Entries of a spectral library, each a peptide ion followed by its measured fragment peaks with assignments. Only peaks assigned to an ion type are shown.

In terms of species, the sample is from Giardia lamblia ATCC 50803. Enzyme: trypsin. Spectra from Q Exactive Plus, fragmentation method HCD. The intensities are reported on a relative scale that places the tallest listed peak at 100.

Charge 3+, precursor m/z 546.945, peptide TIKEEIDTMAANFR
578.305(100) [y5] 120.081(77) [imm(F)] 187.144(55) [a2] 507.267(53) [y4] 175.119(38) [y1]
709.346(26) [y6] 215.139(24) [b2] 810.387(23) [y7] 436.229(18) [y3]
Certainty: 99%